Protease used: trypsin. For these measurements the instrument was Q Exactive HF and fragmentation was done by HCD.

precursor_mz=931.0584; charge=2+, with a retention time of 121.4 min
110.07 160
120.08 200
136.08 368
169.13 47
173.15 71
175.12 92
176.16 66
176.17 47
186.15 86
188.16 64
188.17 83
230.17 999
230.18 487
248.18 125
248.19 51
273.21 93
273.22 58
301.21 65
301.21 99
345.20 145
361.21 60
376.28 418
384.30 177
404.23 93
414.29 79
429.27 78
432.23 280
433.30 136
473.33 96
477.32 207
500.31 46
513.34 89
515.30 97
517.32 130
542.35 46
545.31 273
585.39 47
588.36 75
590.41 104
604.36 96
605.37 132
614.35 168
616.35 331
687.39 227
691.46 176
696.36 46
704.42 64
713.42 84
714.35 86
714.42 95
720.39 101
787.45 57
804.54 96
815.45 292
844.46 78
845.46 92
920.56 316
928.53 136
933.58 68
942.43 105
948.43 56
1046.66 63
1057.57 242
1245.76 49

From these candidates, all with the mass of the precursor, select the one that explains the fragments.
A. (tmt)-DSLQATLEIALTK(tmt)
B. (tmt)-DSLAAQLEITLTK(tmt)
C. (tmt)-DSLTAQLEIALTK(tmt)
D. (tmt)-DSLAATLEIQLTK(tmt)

The answer is B. Looking at matched b and y ions, we get 7 for A, 16 for B, 7 for C and 9 for D.

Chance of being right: 99%
Interpreted peaks:
- 230.17: tag ion
- 345.20: b1+
- 376.28: y1+
- 404.23: a2+
- 429.27: internal ITLT
- 432.23: b2+
- 477.32: y2+
- 517.32: a3+
- 545.31: b3+
- 588.36: a4+
- 590.41: y3+
- 616.35: b4+
- 687.39: b5+
- 691.46: y4+
- 787.45: a6+
- 804.54: y5+
- 815.45: b6+
- 928.53: b7+
- 933.58: y6+
- 1046.66: y7+
- 1057.57: b8+
- 1245.76: y9+